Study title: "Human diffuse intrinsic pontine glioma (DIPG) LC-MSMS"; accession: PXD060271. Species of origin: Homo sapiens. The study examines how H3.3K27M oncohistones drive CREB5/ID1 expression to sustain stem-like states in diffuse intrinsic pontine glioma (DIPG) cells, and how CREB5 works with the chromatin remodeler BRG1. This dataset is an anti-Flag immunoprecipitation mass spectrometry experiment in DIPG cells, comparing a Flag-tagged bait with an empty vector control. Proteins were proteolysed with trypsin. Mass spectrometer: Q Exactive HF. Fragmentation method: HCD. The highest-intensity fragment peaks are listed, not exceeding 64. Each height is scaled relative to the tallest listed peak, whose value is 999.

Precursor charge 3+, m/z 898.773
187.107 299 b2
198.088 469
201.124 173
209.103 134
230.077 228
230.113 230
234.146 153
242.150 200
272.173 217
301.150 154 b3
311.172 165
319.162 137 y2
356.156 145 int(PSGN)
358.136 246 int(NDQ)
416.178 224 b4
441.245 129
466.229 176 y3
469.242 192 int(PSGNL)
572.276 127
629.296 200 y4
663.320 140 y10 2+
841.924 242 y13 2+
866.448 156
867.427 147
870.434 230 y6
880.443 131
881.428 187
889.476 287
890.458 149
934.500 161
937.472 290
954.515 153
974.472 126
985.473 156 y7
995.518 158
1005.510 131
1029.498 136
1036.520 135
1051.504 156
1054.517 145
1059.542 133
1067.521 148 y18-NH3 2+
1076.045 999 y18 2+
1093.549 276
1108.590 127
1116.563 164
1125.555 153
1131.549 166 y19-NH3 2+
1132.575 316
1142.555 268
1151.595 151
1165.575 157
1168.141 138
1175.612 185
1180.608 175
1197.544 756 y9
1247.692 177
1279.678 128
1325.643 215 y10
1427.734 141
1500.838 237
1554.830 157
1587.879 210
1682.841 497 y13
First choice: SVNDQPSGNLPFLKPDDIQYFD[Carbamidomethyl]K
Confidence: 70%
Alternative assignments: SVNDQPSGNLPFLKPDDIQYFDK[Carbamidomethyl] (prob. 5%)
Too few site-determining ions to place the modification firmly.
Observed mass: 2693.297 Da